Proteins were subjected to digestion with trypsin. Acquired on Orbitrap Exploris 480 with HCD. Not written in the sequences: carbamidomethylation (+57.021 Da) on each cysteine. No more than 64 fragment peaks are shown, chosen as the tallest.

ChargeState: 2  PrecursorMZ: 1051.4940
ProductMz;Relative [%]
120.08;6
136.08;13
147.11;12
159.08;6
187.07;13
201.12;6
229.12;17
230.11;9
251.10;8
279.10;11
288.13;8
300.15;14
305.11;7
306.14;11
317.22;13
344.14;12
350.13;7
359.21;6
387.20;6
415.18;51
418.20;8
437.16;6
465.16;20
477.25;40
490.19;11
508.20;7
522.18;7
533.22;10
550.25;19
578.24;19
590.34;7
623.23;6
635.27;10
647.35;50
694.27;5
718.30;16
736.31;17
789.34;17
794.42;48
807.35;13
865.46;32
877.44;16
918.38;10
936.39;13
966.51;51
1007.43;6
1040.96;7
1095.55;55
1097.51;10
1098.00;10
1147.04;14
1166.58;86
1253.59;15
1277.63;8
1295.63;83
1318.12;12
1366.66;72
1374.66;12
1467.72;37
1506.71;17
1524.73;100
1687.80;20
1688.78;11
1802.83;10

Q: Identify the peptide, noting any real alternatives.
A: ADIDYGTAEAETAFGICGIK (confidence 99%)

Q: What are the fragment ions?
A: {"F immonium": 120.08, "Y immonium": 136.08, "y(1)": 147.11, "a(2)": 159.08, "b(2)": 187.07, "int(DI-CO)": 201.12, "int(DI)": 229.12, "int(GTA)": 230.11, "int(DY-CO)": 251.10, "int(DY)": 279.10, "b(3)": 300.15, "y(3)": 317.22, "int(DID)": 344.14, "b(4)": 415.18, "int(DYGT)": 437.16, "y(4)": 477.25, "a(5)": 550.25, "b(5)": 578.24, "b(6)": 635.27, "y(6)": 647.35, "b(7)-H2O": 718.30, "b(7)": 736.31, "b(8)-H2O": 789.34, "y(7)": 794.42, "b(8)": 807.35, "y(8)": 865.46, "b(9)-H2O": 918.38, "b(9)": 936.39, "y(9)": 966.51, "b(10)": 1007.43, "y(10)": 1095.55, "y(11)": 1166.58, "y(12)": 1295.63, "y(13)": 1366.66, "y(14)": 1467.72, "y(15)-H2O": 1506.71, "y(15)": 1524.73, "y(16)": 1687.80, "y(17)": 1802.83}

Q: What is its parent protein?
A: Small ribosomal subunit protein uS3 (rpsC, Q1MID5, Rhizobium johnstonii), residues 180 to 199; it is shared, with other genes numbering 1.

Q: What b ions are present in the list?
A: b2, b3, b4, b5, b6, b7, b8, b9 and b10.

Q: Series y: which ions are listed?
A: y1, y3, y4, y6, y7, y8, y9, y10, y11, y12, y13, y14, y15, y16 and y17.

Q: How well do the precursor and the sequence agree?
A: The mass error is +2.9 ppm, as the calculated m/z is 1051.4910.